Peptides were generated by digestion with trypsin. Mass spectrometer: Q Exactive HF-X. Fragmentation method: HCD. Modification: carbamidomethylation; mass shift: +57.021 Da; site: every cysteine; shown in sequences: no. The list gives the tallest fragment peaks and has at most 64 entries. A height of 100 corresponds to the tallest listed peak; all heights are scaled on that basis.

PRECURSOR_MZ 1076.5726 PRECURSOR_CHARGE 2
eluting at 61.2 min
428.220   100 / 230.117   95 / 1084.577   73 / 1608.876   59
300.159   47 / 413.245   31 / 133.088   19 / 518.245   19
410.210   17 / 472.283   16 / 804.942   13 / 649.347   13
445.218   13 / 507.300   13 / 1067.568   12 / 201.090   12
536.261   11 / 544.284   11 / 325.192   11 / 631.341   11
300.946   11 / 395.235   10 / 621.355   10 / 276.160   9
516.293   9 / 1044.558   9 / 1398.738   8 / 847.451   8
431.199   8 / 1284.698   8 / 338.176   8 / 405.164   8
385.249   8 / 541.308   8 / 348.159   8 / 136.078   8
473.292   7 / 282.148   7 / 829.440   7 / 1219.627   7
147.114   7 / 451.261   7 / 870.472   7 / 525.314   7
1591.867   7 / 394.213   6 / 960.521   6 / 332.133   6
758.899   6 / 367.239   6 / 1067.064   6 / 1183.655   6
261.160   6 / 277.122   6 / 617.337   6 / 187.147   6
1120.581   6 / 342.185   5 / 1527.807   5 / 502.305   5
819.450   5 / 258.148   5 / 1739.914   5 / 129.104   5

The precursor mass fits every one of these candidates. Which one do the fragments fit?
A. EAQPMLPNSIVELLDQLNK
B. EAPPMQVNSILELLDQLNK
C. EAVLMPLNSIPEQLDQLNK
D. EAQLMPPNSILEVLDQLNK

Final answer: C, EAVLMPLNSIPEQLDQLNK. Count the b and y ions that match: 5 for A, 5 for B, 14 for C and 5 for D.

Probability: 0.90
Peaks accounted for: 129.10: y1-18, 147.11: y1, 201.09: b2, 261.16: y2, 282.15: b3-18, 300.16: b3, 325.19: internal PLN, 385.25: a4, 395.24: b4-18, 413.25: b4, 502.31: y4, 516.29: a5, 544.28: b5, 617.34: y5, 804.94: y14^2, 870.47: y15^2, 1067.57: prec-18^2, 1084.58: y9, 1284.70: y11, 1398.74: y12, 1591.87: y14-17, 1608.88: y14, 1739.91: y15